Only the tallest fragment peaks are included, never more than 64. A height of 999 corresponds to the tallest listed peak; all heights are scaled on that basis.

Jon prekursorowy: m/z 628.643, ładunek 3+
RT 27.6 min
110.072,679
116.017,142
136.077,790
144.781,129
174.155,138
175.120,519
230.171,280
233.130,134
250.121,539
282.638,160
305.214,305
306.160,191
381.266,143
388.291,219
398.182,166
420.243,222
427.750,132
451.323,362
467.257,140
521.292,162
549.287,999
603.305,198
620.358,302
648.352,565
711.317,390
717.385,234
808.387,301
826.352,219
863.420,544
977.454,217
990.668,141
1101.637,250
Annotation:
ion	m/z
imm(H)	110.072
imm(Y)	136.077
y1	175.120
tag ion	305.214
PYH internal	398.182
b1	420.243
a2	521.292
b2	549.287
y4	603.305
a3	620.358
b3	648.352
b4	808.387
y6	863.420
y7	977.454
ID: (tmtpro)-DEVC(cam)VNPYHYQR (firm)
Calculated monoisotopic mass: 1882.8957 Da | Share of listed intensity explained: 60% | Bonds covered: 8 of 11 | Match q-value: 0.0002 | Observed mass: 1882.907 Da

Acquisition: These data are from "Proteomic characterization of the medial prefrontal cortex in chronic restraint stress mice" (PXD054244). Source species: Mus musculus. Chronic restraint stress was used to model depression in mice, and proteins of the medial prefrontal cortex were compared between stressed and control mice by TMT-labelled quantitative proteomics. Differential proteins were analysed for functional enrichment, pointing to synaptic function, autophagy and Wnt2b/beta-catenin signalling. Sample conditions: material: medial prefrontal cortex. Digested with trypsin. Analysis was carried out on Orbitrap Fusion Lumos.